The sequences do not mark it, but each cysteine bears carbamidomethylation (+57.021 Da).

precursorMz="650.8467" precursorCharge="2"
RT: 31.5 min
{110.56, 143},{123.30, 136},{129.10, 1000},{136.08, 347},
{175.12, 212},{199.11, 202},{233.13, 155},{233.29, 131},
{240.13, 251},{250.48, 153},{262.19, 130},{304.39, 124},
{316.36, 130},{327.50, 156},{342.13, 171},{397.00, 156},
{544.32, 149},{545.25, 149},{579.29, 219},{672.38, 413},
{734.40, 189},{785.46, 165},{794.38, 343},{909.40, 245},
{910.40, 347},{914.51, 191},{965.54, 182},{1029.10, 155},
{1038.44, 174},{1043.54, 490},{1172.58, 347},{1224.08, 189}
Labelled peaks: 175.12 is y1 | 544.32 is y5 | 672.38 is y6 | 785.46 is y7 | 914.51 is y8 | 1043.54 is y9 | 1172.58 is y10 | 240.13 is b2-H2O
Putative peptide: KEEELQNALAR (near certain, 99%)
Mods: none
Elemental formula: C54H93N17O20
Calculated monoisotopic mass: 1299.6783 Da
Mass error: +0.4 ppm
Intensity explained: 29%
Bond coverage: 7 of 10
Taxon: Sparus aurata
Precursor neutral mass: 1299.679 Da
Order taken from the database: N7-A10
Probably co-isolated: YPEDGSAPYGSR (2+), giving 579.29 is y5 | 794.38 is y8 | 909.40 is y9 | 1038.44 is y10

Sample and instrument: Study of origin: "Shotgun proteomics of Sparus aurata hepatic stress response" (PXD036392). The sample analysed here came from Sparus aurata. Sample details: material: liver; trial: net handling; time: 45 days. The proteins were cleaved with trypsin. Spectra from Q Exactive.